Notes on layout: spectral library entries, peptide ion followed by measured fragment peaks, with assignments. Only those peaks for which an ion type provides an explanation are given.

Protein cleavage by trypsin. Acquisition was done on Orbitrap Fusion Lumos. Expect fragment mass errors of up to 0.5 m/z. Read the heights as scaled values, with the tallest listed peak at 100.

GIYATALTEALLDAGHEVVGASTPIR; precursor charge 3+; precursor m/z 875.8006
m=1111.41 i=100 <y_22 2+>,
m=1025.36 i=93 <y_20 2+>,
m=968.80 i=87 <y_19 2+>,
m=1060.87 i=62 <y_21 2+>,
m=1408.78 i=61 <y_14>,
m=1146.90 i=53 <y_23 2+>,
m=1521.86 i=50 <y_15>,
m=1222.68 i=48 <y_12>,
m=1293.76 i=44 <y_13>,
m=918.30 i=41 <y_18 2+>,
m=1165.74 i=34 <y_11>,
m=800.53 i=34 <y_8>,
m=701.48 i=33 <y_7>,
m=853.72 i=30 <y_17 2+>,
m=1028.67 i=29 <y_10>,
m=1228.40 i=26 <y_24 2+>,
m=761.64 i=23 <y_15 2+>,
m=818.22 i=22 <y_16 2+>,
m=899.60 i=22 <y_9>,
m=1634.95 i=21 <y_16>,
m=334.21 i=19 <b_3>,
m=1137.91 i=16 <y_23-H2O 2+>,
m=705.09 i=16 <y_14 2+>,
m=559.37 i=14 <b_6-H2O>,
m=1219.34 i=14 <y_24-H2O 2+>,
m=959.69 i=13 <y_19-H2O 2+>,
m=1706.00 i=13 <y_17>,
m=577.41 i=9 <b_6>,
m=644.40 i=9 <y_6>,
m=573.35 i=9 <y_5>,
m=672.41 i=9 <b_7-H2O>
Certainty: high

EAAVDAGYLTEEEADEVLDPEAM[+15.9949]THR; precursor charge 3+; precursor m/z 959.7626
m=857.44 i=100 <y_7>,
m=830.48 i=42 <y_22-H2O 3+>,
m=1085.58 i=34 <y_9>,
m=972.43 i=32 <y_8>,
m=1184.72 i=26 <y_10>,
m=1428.75 i=16 <y_12>,
m=272.08 i=16 <b_3>,
m=1161.33 i=15 <y_20 2+>,
m=1499.83 i=14 <y_13>,
m=1313.71 i=13 <y_11>,
m=1303.93 i=12 <y_23 2+>,
m=631.38 i=11 <y_5>,
m=1249.61 i=11 <b_12>,
m=1120.59 i=11 <b_11>,
m=1628.87 i=10 <y_14>,
m=760.41 i=10 <y_6>,
m=1254.51 i=10 <y_22 2+>,
m=1132.68 i=9 <y_19 2+>,
m=1295.69 i=9 <y_11-H2O>
Certainty: high

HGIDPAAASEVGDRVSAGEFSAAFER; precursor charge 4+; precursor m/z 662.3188
m=800.15 i=100 <y_15 2+>,
m=910.73 i=100 <b_19 2+>,
m=849.71 i=89 <y_16 2+>,
m=957.66 i=81 <y_18 2+>,
m=914.22 i=61 <y_17 2+>,
m=680.42 i=57 <y_6>,
m=591.38 i=39 <b_6>,
m=949.48 i=37 <b_10>,
m=522.32 i=37 <y_4>,
m=827.46 i=33 <y_7>,
m=993.21 i=32 <y_19 2+>,
m=593.44 i=32 <y_5>,
m=984.22 i=28 <b_20 2+ or y_19-H2O 2+>,
m=733.42 i=26 <b_8>,
m=846.00 i=25 <b_18 2+>,
m=423.29 i=23 <b_4>,
m=1028.77 i=20 <y_20 2+>,
m=817.69 i=19 <b_17 2+>,
m=771.62 i=19 <y_14 2+>,
m=331.92 i=18 <b_7 2+>,
m=782.13 i=17 <b_16 2+>,
m=1018.75 i=17 <b_21-H2O 2+>,
m=901.68 i=17 <b_19-H2O 2+>,
m=451.34 i=17 <y_3>,
m=714.21 i=16 <y_13 2+>,
m=1013.50 i=13 <y_9>
Certainty: high

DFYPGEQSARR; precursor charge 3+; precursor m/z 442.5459
m=450.82 i=100 <y_8 2+>,
m=532.43 i=56 <y_9 2+>,
m=235.14 i=21 <a_2>,
m=300.98 i=10 <y_8 3+ or y_5-NH3 2+>,
m=402.28 i=8 <y_3>,
m=263.13 i=8 <b_2>,
m=786.41 i=6 <y_7-NH3>,
m=175.11 i=5 <y_1>,
m=309.34 i=3 <y_5 2+>,
m=803.51 i=3 <y_7>
Certainty: high

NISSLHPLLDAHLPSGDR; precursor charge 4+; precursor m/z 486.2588
m=531.35 i=100 <y_5>,
m=646.05 i=65 <y_12 2+>,
m=572.65 i=40 <y_16 3+ or b_11-H2O 2+>,
m=200.30 i=24 <a_2>,
m=644.22 i=22 <y_6>,
m=476.84 i=14 <y_13 3+>,
m=426.75 i=13 <y_8 2+>,
m=597.71 i=12 <y_11 2+>,
m=266.38 i=9 <y_5 2+>,
m=540.90 i=9 <y_10 2+>,
m=543.49 i=7 <y_15 3+>,
m=714.62 i=6 <y_13 2+>,
m=781.42 i=5 <y_7>,
m=434.32 i=5 <y_4>,
m=705.56 i=5 <y_13-H2O 2+>,
m=967.50 i=5 <y_9>,
m=228.29 i=5 <b_2>,
m=1080.59 i=4 <y_10>
Certainty: high